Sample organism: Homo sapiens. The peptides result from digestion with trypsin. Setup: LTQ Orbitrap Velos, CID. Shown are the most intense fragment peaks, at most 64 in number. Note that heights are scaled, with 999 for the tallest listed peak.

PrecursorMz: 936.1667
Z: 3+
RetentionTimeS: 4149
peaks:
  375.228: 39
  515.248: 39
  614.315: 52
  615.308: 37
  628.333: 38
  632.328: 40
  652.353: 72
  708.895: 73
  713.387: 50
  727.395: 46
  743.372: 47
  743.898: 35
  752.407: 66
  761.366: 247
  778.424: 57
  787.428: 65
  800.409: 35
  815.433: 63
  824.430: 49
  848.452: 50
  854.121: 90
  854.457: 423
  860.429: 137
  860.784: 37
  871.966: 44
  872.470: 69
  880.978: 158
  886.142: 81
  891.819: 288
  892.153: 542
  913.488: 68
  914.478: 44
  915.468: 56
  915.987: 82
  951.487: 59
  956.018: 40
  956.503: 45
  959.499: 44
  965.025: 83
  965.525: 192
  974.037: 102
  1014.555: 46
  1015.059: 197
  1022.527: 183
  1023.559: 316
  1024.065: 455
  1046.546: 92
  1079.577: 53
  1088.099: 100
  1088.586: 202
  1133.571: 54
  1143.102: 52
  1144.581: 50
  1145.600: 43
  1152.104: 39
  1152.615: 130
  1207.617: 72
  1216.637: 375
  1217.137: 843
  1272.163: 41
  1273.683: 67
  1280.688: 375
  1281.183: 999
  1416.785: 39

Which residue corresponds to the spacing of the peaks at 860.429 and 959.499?
Observed 99.070, residue mass 99.068, matched to valine (V).

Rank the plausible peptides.
AVDHINSTIAPALISSGLSVVEQEKLD 99%

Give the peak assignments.
y(3)+: 375.228
int(EQEK): 515.248
y(5)-H2O+: 614.315
y(5)-NH3+: 615.308
y(5)+: 632.328
b(13)++: 652.353
b(14)++: 708.895
y(6)-H2O+: 743.372
b(15)-NH3++: 743.898
b(15)++: 752.407
y(6)+: 761.366
b(16)-NH3++: 787.428
b(17)-H2O++: 815.433
b(17)++: 824.430
y(7)+: 860.429
b(18)-H2O++: 871.966
b(18)-NH3++: 872.470
b(18)++: 880.978
b(19)-NH3++: 915.987
b(9)+: 951.487
y(8)+: 959.499
b(20)-H2O++: 965.025
b(20)-NH3++: 965.525
b(20)++: 974.037
b(21)-H2O++: 1014.555
b(21)-NH3++: 1015.059
b(10)+: 1022.527
b(21)++: 1023.559
b(21)++ isotope: 1024.065
y(9)+: 1046.546
b(22)-NH3++: 1079.577
b(22)++: 1088.099
b(23)-H2O++: 1143.102
b(23)++: 1152.104
b(24)-H2O++: 1207.617
y(11)+: 1216.637
b(25)-NH3++: 1272.163
b(25)++: 1280.688
b(25)++ isotope: 1281.183
b(14)+: 1416.785

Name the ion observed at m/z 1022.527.
The ion b(10)+ accounts for m/z 1022.527: the first 10 residues (AVDHINSTIA), charge 1+.

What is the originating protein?
Gamma-enolase (ENO2, P09104), residues 65 to 91.

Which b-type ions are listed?
b9, b10, b13, b14, b15, b17, b18, b20, b21, b22, b23 and b25.